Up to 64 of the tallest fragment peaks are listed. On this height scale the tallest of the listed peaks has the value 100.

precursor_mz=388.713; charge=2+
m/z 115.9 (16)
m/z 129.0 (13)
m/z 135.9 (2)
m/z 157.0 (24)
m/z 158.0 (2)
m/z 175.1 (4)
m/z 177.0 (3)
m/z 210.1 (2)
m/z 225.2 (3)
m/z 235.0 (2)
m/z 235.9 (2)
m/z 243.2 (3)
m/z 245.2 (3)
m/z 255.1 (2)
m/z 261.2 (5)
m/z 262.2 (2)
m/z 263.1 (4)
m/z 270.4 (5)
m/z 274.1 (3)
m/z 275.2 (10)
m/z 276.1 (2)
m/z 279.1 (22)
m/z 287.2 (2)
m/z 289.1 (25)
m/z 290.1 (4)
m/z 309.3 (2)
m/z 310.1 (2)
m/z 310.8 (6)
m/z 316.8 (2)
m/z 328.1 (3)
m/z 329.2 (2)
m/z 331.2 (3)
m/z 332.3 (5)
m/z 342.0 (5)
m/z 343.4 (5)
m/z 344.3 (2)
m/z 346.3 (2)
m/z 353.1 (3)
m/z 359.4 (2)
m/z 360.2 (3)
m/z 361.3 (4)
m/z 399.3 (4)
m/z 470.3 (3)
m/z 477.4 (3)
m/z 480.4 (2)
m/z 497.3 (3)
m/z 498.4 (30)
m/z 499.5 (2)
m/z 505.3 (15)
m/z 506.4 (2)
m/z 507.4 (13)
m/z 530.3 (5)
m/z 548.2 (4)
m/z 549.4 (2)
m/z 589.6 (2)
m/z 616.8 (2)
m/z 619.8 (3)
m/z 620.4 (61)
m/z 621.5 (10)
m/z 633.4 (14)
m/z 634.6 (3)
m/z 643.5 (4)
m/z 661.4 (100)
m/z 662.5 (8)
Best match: GVIEVYP
P(correct): 99%
Runners-up: -
Chemical formula: C37H57N7O11 | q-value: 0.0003
Identified fragments:
m/z 115.9 (16) [y1]
m/z 129.0 (13) [a2]
m/z 135.9 (2) [?]
m/z 157.0 (24) [b2]
m/z 158.0 (2) [?]
m/z 175.1 (4) [?]
m/z 177.0 (3) [?]
m/z 210.1 (2) [?]
m/z 225.2 (3) [?]
m/z 235.0 (2) [?]
m/z 235.9 (2) [?]
m/z 243.2 (3) [?]
m/z 245.2 (3) [?]
m/z 255.1 (2) [?]
m/z 261.2 (5) [y2-H2O]
m/z 262.2 (2) [?]
m/z 263.1 (4) [?]
m/z 270.4 (5) [b3]
m/z 274.1 (3) [?]
m/z 275.2 (10) [?]
m/z 276.1 (2) [?]
m/z 279.1 (22) [y2]
m/z 287.2 (2) [?]
m/z 289.1 (25) [?]
m/z 290.1 (4) [?]
m/z 309.3 (2) [?]
m/z 310.1 (2) [?]
m/z 310.8 (6) [?]
m/z 316.8 (2) [?]
m/z 328.1 (3) [?]
m/z 329.2 (2) [?]
m/z 331.2 (3) [?]
m/z 332.3 (5) [?]
m/z 342.0 (5) [?]
m/z 343.4 (5) [?]
m/z 344.3 (2) [?]
m/z 346.3 (2) [?]
m/z 353.1 (3) [?]
m/z 359.4 (2) [?]
m/z 360.2 (3) [y3-H2O]
m/z 361.3 (4) [?]
m/z 399.3 (4) [b4]
m/z 470.3 (3) [?]
m/z 477.4 (3) [?]
m/z 480.4 (2) [b5-H2O]
m/z 497.3 (3) [?]
m/z 498.4 (30) [b5]
m/z 499.5 (2) [b5 M+1]
m/z 505.3 (15) [?]
m/z 506.4 (2) [?]
m/z 507.4 (13) [y4]
m/z 530.3 (5) [?]
m/z 548.2 (4) [?]
m/z 549.4 (2) [?]
m/z 589.6 (2) [?]
m/z 616.8 (2) [?]
m/z 619.8 (3) [?]
m/z 620.4 (61) [y5]
m/z 621.5 (10) [y5 M+1]
m/z 633.4 (14) [a6]
m/z 634.6 (3) [?]
m/z 643.5 (4) [?]
m/z 661.4 (100) [b6]
m/z 662.5 (8) [b6 M+1]

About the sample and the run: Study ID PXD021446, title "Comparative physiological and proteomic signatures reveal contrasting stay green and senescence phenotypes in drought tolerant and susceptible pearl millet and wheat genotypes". The study covers Triticum aestivum and [Pennisetum] glaucum subsp. monodii. The sample: extract: total protein, SDS-PAGE pre-fractionated, in-gel tryptic digest. The digestion used trypsin. Peptides were fragmented with CID and the spectra were recorded on LTQ Orbitrap Elite. Low-resolution MS/MS; allow 0.5 m/z on fragment masses.